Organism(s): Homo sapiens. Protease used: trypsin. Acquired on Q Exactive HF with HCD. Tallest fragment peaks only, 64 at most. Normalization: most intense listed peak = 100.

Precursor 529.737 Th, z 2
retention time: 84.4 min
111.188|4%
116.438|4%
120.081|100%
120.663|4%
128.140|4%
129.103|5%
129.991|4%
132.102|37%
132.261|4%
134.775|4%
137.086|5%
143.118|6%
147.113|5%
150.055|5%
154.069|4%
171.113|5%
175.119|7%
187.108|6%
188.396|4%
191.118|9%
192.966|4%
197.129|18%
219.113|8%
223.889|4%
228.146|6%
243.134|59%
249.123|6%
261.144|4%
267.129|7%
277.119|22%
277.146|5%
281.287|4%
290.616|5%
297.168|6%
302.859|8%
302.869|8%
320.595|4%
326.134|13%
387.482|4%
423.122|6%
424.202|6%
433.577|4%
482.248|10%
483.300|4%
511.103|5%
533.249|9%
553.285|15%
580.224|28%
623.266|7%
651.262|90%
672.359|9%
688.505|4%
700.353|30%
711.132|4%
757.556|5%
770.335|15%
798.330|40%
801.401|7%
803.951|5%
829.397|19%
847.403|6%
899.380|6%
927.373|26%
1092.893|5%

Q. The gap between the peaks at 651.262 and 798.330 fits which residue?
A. With a residue mass of 147.068, phenylalanine (F) matches the gap of 147.068.

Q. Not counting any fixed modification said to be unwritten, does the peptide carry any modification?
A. Yes. Reportable: phosphorylation on S3.

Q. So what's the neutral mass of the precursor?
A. The m/z less the proton mass (1.00728), all multiplied by 2, is 1057.459 Da.

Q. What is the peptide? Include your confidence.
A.
- RAS[Phospho]GQAFEL (0.99)

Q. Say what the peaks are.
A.
mz,ion
132.102,y1
261.144,y2
228.146,b2
580.224,b5
290.616,b5^2+
651.262,b6
326.134,b6^2+
798.330,b7
927.373,b8
243.134,y2-H2O
297.168,b3-H3PO4
482.248,b5-H3PO4
553.285,b6-H3PO4
277.146,b6-H3PO4^2+
700.353,b7-H3PO4
829.397,b8-H3PO4
623.266,a6
770.335,a7
899.380,a8
191.118,internal AF-CO
219.113,internal AF
249.123,internal FE-CO
277.119,internal FE
120.081,F immonium